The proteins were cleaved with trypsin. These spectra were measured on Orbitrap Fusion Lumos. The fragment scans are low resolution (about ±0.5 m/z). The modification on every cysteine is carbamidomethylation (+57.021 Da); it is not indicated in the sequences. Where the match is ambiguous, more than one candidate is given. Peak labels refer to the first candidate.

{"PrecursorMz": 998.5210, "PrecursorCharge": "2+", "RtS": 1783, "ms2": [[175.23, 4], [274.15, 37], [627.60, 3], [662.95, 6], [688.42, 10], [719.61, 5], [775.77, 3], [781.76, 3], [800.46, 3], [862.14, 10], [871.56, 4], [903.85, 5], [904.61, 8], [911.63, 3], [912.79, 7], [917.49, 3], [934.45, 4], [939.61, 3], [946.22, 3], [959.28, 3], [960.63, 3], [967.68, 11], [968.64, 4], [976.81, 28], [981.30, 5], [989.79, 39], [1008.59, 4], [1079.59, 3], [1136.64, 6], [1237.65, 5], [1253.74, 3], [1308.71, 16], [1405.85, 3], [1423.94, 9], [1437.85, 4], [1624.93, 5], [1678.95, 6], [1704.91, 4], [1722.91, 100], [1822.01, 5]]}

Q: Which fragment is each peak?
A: 1722.91 = b18 | 989.79 = parent-H2O++ | 274.15 = y2 | 1308.71 = y14 | 862.14 = b18++ | 688.42 = b6 | 1423.94 = y15 | 912.79 = y18++ | 1136.64 = y12 | 662.95 = b14++ | 1822.01 = b19 | 719.61 = b15++ | 1237.65 = y13 | 175.23 = y1 | 1437.85 = b15 | 1008.59 = y10 | 1704.91 = b18-H2O | 871.56 = y9 | 800.46 = y8 | 917.49 = b9 | 1079.59 = y11 | 960.63 = a10 | 1405.85 = y15-H2O | 911.63 = b19++ | 1253.74 = b13

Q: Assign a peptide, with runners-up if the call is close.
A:
1) TAPFRDATGAHAGALLGDVR | 99%

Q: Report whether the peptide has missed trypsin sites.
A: Cleavage did not occur after R5; the total is 1.